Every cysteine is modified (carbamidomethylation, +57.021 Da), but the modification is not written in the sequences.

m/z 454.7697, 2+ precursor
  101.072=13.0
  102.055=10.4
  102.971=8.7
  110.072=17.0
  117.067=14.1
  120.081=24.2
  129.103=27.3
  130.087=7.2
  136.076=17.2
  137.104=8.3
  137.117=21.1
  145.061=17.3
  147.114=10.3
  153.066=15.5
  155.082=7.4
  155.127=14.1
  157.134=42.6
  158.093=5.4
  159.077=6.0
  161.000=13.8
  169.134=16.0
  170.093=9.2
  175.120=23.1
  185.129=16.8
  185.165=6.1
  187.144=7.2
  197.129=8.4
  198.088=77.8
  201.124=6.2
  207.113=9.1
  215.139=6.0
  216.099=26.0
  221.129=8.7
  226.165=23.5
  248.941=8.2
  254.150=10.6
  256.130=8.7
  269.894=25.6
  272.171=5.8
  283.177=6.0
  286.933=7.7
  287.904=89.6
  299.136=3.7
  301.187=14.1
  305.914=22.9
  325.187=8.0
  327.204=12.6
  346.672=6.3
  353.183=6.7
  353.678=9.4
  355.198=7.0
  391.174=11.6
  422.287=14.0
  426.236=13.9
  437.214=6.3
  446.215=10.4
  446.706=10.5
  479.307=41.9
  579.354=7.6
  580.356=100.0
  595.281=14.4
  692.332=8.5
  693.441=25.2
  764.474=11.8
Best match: GSAITGPVAK(+8.01) 0.99
PTMs: a heavy SILAC label on K10 | Mass error: +3.3 ppm | Share of listed intensity explained: 39% | Bonds covered: 7 of 9 | Source protein: Large ribosomal subunit protein uL14 (RPL23, P62829) | Position in protein: 114-123 | Neutral mass: 907.525 Da | Residues the ladder does not order: G1-S2, P7-V8
Explained peaks:
  101.072=13.0 unknown
  102.055=10.4 unknown
  102.971=8.7 unknown
  110.072=17.0 unknown
  117.067=14.1 a_2
  120.081=24.2 unknown
  129.103=27.3 unknown
  130.087=7.2 unknown
  136.076=17.2 unknown
  137.104=8.3 unknown
  137.117=21.1 y_1-H2O
  145.061=17.3 b_2
  147.114=10.3 unknown
  153.066=15.5 unknown
  155.082=7.4 unknown
  155.127=14.1 y_1
  157.134=42.6 unknown
  158.093=5.4 unknown
  159.077=6.0 unknown
  161.000=13.8 unknown
  169.134=16.0 unknown
  170.093=9.2 unknown
  175.120=23.1 unknown
  185.129=16.8 unknown
  185.165=6.1 unknown
  187.144=7.2 unknown
  197.129=8.4 unknown
  198.088=77.8 b_3-H2O
  201.124=6.2 unknown
  207.113=9.1 unknown
  215.139=6.0 unknown
  216.099=26.0 b_3
  221.129=8.7 unknown
  226.165=23.5 y_2
  248.941=8.2 unknown
  254.150=10.6 int GPV
  256.130=8.7 int TGP
  269.894=25.6 unknown
  272.171=5.8 unknown
  283.177=6.0 unknown
  286.933=7.7 unknown
  287.904=89.6 unknown
  299.136=3.7 unknown
  301.187=14.1 unknown
  305.914=22.9 unknown
  325.187=8.0 int GPVA
  327.204=12.6 unknown
  346.672=6.3 unknown
  353.183=6.7 unknown
  353.678=9.4 unknown
  355.198=7.0 int TGPV
  391.174=11.6 unknown
  422.287=14.0 y_4
  426.236=13.9 unknown
  437.214=6.3 unknown
  446.215=10.4 unknown
  446.706=10.5 unknown
  479.307=41.9 y_5
  579.354=7.6 unknown
  580.356=100.0 y_6
  595.281=14.4 unknown
  692.332=8.5 unknown
  693.441=25.2 y_7
  764.474=11.8 y_8

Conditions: Experimental condition: organism: Homo sapiens; hepatitis C virus; strain: Huh7.5; material: cell lysate streptavidin pull-down; extract: biotinylated proteins, streptavidin enrichment, in-gel trypsin digest. Proteolysis: trypsin. Acquisition: HCD on Q Exactive.